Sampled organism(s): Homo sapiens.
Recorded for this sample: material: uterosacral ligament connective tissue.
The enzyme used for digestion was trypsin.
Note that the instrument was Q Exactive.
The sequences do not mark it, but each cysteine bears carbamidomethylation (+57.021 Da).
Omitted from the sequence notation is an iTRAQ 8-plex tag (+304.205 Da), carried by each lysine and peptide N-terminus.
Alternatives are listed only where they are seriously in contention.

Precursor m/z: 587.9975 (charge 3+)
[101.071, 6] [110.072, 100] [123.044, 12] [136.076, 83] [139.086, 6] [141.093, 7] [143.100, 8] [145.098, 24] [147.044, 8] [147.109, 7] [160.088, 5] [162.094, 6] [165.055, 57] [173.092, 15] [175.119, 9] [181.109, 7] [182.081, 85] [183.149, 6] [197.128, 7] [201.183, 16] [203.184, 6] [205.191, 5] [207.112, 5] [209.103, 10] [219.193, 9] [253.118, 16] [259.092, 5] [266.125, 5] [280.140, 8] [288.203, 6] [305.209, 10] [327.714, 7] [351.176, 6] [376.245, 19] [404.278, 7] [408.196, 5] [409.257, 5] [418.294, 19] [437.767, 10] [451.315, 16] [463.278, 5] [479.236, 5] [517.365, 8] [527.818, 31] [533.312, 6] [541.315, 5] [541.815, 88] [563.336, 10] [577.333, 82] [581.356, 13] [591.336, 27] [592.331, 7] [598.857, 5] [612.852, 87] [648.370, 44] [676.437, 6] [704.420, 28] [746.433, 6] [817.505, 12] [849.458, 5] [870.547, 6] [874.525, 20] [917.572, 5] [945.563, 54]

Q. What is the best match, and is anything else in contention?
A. {"ASAGLLGAHAAAITAY": "confident, 99%"}

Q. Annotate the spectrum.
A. immonium H (110.072); immonium Y (136.076); int. TA-CO (145.098); int. TA (173.092); int. AH-CO (181.109); y1+ (182.081); int. AH (209.103); y2+ (253.118); int. GAH (266.125); int. AHA (280.140); cleaved tag (305.209); int. AHAA (351.176); b1+ (376.245); b2+ (463.278); b9++ (541.815); b10++ (577.333); b4+ (591.336); b11++ (612.852); b12++ (648.370); b5+ (704.420); b14-H2O++ (746.433); b6+ (817.505); b7+ (874.525); a8+ (917.572); b8+ (945.563)

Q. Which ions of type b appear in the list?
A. b1, b2, b4, b5, b6, b7, b8, b9, b10, b11 and b12.

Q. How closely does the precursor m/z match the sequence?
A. Error in ppm: -1.2 (calculated m/z 587.9982).

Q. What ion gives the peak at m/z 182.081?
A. The ion observed at m/z 182.081 is y1+. It represents the last residue (Y), charge 1+.

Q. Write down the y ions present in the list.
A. y1 and y2.